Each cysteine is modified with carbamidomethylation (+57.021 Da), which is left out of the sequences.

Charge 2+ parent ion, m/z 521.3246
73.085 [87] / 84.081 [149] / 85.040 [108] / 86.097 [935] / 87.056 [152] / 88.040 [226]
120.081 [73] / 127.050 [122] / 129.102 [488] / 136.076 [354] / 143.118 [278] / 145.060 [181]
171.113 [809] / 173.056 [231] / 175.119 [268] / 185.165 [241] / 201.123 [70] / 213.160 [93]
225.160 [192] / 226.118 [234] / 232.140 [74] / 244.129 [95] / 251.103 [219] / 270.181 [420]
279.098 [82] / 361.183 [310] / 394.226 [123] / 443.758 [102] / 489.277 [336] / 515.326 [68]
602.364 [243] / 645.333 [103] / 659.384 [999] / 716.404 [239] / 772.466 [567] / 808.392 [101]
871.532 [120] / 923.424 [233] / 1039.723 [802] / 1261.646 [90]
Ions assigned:
659.384,y7
86.097,immonium L/I
171.113,b2
772.466,y8
270.181,b3
143.118,a2
175.119,y1
602.364,y6
185.165,int(VI-CO)
145.060,int(GS)
127.050,int(GS-H2O)
871.532,y9
213.160,int(VI)
232.140,y2
515.326,y5
ID: VAVIGSGLIGR
Confidence: 0.99
Could also be: none in contention
PTMs: none
Calculated mass: 1040.6342 Da
Precursor mass error: +0.4 ppm
Explained intensity: 51%
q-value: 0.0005
From protein: Lambda-crystallin homolog (NEMVEDRAFT_v1g168735, A7SBT1)
Location: 10-20
Neutral mass: 1040.635 Da

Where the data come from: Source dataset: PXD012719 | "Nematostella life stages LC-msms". Derived from Nematostella vectensis. Peptides were produced with trypsin as the protease. Measurements were performed with Q Exactive as the instrument. Peaks come from MaxQuant's processed lists, in which most multiply charged fragments are given as 1+.